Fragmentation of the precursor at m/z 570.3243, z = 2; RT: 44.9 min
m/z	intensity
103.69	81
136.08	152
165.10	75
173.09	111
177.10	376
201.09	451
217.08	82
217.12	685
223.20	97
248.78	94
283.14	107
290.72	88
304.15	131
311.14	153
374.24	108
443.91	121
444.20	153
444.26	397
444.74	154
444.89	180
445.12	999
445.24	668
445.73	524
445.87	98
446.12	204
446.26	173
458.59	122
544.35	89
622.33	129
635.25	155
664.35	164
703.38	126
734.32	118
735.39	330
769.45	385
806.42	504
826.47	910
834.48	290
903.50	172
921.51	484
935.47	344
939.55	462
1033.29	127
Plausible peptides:
  AELGPQAVGAVK 0.80
Measured neutral mass: 1138.634 Da
Ions assigned:
| m/z | ion |
|---|---|
| 374.24 | y4 |
| 544.35 | y6 |
| 769.45 | y8 |
| 826.47 | y9 |
| 939.55 | y10 |
| 201.09 | b2 |
| 806.42 | b9-NH3 |
| 173.09 | a2 |

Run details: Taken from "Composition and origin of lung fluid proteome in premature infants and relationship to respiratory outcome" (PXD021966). Species sampled: Homo sapiens. Sample conditions: material: tracheal aspirate; clinical group: intubated premature infant with lung injury. Proteolytic enzyme: trypsin. The peptide ions were fragmented by HCD; the mass spectrometer was Q Exactive.